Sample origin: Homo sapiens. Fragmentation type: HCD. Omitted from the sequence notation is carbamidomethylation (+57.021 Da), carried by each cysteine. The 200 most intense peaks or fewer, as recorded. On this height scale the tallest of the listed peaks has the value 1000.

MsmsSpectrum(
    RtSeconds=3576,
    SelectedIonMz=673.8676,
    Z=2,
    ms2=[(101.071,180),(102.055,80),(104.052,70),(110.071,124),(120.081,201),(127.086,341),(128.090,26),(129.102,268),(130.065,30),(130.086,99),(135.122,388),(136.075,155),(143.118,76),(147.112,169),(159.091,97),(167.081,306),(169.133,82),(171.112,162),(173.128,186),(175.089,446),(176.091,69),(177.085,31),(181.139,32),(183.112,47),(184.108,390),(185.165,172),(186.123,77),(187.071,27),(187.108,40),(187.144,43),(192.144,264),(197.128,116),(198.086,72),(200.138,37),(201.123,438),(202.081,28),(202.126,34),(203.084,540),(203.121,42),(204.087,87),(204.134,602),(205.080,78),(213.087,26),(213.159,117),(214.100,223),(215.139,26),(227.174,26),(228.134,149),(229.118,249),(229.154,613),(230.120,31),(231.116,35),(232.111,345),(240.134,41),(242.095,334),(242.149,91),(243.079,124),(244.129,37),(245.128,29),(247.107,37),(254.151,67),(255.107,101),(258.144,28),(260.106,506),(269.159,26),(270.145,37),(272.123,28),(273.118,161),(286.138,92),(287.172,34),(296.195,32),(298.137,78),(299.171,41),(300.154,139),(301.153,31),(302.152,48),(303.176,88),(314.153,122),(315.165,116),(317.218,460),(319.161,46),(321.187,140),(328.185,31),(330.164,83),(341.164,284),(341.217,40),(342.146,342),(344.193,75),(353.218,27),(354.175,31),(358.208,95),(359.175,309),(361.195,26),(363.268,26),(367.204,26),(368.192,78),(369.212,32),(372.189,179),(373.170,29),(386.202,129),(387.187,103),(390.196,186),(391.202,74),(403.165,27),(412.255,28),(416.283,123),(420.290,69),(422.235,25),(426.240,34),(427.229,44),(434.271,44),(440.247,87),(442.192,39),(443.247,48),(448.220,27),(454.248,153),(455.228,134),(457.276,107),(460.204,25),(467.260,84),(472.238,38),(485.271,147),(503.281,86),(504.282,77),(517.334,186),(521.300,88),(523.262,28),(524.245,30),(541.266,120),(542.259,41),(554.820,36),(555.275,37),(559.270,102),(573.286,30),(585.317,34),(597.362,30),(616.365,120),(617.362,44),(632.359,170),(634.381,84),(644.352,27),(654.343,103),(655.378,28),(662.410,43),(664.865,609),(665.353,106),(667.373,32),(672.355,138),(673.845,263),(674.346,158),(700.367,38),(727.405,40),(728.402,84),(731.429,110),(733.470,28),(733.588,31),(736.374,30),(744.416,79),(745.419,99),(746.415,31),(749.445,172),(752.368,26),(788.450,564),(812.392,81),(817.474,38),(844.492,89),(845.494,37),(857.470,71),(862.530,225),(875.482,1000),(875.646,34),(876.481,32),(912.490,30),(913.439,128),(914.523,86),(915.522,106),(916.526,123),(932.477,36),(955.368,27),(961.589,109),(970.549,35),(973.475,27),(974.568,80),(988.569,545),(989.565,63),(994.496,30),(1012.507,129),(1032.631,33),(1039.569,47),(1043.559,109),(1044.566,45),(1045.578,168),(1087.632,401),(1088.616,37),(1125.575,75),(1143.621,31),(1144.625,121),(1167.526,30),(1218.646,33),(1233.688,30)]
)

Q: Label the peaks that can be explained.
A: 147.112 y1 +K, 204.134 y2 +G, 317.218 y3 +L, 416.283 y4 +V, 517.334 y5 +T, 632.359 y6 +D, 731.429 y7 +V, 788.450 y8 +G, 875.482 y9 +S, 988.569 y10 +L, 1087.632 y11 +V, 260.106 b2 +QM, 359.175 b3 +V, 129.102 y1-18, 130.086 y1-17, 186.123 y2-18, 187.108 y2-17, 857.470 y9-18, 970.549 y10-18, 242.095 b2-18, 243.079 b2-17, 341.164 b3-18, 342.146 b3-17, 454.248 b4-18, 455.228 b4-17, 542.259 b5-17, 812.392 b8-18, 913.439 b9-18, 1012.507 b10-18, 101.071 a1, 232.111 a2, 664.865 precursor-18(2+), 665.353 precursor-17(2+), 143.118 int(LG-28), 171.112 int(LG), 173.128 int(LS-28), 183.112 int(LS-18), 185.165 int(VL-28), 201.123 int(LS), 203.121 int(MV-28), 213.159 int(VL), 231.116 int(MV), 240.134 int(LSG-18), 244.129 int(SGV), 258.144 int(LSG), 272.123 int(GVD), 373.170 int(GVDT), 104.052 M immonium, 202.126 int(LS)+i, 876.481 y9+i, 989.565 y10+i

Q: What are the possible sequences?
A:
#1 QMVLSGVDTVLGK [99%]

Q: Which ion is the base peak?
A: The peak at m/z 875.482 comes from y9, that is, the last 9 residues (SGVDTVLGK), charge 1+.